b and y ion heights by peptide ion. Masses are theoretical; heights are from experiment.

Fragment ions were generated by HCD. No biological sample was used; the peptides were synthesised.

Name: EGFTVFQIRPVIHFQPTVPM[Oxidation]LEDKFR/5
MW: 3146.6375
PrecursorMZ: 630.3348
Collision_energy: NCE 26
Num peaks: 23
175.119 10 y1
187.071 36 b2
225.645 19 y3++
283.158 7 y4++
322.187 5 y2
334.140 10 b3
404.222 7 y6++
435.187 3 b4
450.236 10 y11+++
526.266 98 y8++
541.945 5 y13+++
565.309 21 y4
587.631 13 y14+++
588.314 11 b10++
625.326 14 y15+++
626.324 17 y10++
674.850 100 y11++
690.700 17 y17+++
694.352 28 y5
738.879 15 y12++
807.436 19 y6
812.414 15 y13++
1051.524 17 y8

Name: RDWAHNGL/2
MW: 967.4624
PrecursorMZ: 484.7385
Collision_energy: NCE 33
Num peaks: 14
132.102 8 y1
189.123 11 y2
272.135 17 b2
303.166 8 y3
333.659 64 b5++
390.680 51 b6++
419.191 36 b7++
440.225 6 y4
458.215 11 b3
511.262 2 y5
529.252 100 b4
666.311 49 b5
780.354 3 b6
812.369 2 y7

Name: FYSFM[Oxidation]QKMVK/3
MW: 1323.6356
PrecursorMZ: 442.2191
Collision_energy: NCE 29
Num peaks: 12
147.113 80 y1
246.181 34 y2
311.139 11 b2
377.222 14 y3
390.709 15 y6++
464.243 39 y7++
505.317 9 y4
507.759 100 y8++
589.291 47 y9++
633.375 17 y5
780.411 37 y6
927.479 5 y7